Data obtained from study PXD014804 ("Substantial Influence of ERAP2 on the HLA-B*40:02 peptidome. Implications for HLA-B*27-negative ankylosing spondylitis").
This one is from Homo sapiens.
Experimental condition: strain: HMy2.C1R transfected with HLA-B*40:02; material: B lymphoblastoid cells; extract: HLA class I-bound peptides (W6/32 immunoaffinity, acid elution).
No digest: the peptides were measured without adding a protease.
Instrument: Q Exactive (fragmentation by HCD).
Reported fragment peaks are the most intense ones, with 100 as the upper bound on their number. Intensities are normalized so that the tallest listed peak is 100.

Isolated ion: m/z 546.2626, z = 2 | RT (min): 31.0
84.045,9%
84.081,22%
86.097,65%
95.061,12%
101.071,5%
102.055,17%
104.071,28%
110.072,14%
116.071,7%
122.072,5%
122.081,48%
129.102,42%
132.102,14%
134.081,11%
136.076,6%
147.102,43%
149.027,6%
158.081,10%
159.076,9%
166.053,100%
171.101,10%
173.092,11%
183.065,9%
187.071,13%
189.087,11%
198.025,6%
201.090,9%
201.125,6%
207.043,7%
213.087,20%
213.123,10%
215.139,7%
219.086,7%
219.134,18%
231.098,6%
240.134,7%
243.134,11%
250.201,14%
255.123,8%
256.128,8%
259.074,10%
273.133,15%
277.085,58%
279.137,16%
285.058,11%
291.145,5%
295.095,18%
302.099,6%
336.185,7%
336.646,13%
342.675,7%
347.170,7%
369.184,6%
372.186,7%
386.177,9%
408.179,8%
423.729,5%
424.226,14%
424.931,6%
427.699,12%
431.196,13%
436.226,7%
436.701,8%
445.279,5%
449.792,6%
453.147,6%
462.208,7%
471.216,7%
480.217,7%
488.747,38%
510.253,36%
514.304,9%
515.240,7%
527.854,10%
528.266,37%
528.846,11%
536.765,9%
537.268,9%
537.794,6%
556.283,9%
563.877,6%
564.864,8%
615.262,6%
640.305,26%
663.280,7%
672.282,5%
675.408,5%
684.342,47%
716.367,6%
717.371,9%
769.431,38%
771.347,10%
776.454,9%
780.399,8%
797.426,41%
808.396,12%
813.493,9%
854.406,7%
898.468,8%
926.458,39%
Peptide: GERNVQIEM(+15.99)
Probability correct: 99%
Precursor mass error: +2.7 ppm
Share of listed intensity explained: 31%
Cleavages seen: 5 of 8
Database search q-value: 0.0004
Observed mass: 1090.511 Da
Fragment assignments: {"84.045": "imm. E-H2O", "86.097": "imm. L/I", "101.071": "imm. Q", "102.055": "imm. E", "159.076": "a2", "166.053": "y1", "187.071": "b2", "231.098": "y2-CH4SO", "277.085": "y2-H2O", "295.095": "y2", "342.675": "b6++", "408.179": "y3", "556.283": "b5", "684.342": "b6", "769.431": "a7", "780.399": "b7-NH3", "797.426": "b7"}